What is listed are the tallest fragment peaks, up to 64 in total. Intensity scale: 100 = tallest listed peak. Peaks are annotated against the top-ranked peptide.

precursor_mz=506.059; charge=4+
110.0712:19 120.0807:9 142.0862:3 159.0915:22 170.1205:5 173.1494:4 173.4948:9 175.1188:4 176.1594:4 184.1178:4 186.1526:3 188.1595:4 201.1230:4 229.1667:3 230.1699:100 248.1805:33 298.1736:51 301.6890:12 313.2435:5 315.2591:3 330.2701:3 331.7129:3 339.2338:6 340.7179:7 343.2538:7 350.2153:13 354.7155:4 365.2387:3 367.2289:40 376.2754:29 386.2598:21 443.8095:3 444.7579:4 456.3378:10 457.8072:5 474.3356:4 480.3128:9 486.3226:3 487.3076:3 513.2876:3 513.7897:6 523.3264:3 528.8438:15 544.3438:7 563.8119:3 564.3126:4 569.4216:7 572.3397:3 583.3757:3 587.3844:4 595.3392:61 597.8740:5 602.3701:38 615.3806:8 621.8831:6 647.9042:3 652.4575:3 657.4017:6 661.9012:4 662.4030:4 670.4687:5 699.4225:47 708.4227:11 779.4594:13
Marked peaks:
y(1): 376.2754
y(3): 602.3701
y(3)++: 301.6890
y(4): 699.4225
y(4)++: 350.2153
y(5)++: 528.8438
y(6)++: 621.8831
y(7)++: 657.4017
b(1): 367.2289
b(1)++: 184.1178
b(2): 480.3128
b(3): 595.3392
b(3)++: 298.1736
b(4): 708.4227
b(4)++: 354.7155
b(5): 779.4594
b(7)++: 661.9012
y(2)-H2O: 487.3076
a(1): 339.2338
int. WK(tmt): 544.3438
int. AWK(tmt): 615.3806
immonium H: 110.0712
immonium W: 159.0915
intact tag: 230.1699
b(7)++ M+1: 662.4030
Peptide call: (tmt)-HIDIAWK(tmt)PPEK(tmt) (99%)
Modifications: a TMT 6/10/11-plex tag on the N-terminus, a TMT 6/10/11-plex tag on K7 and a TMT 6/10/11-plex tag on K11; Backbone bonds with an ion: 9 of 10; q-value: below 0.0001; Neutral mass: 2020.207 Da; Stretches of unproven order: P9-E10

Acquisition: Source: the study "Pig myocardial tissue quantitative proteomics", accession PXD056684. The sample analysed here came from Sus scrofa domesticus. Conditions of this sample: strain: Large White; material: myocardial tissue. Proteolysis: trypsin. For these measurements the instrument was Orbitrap Fusion and fragmentation was done by HCD.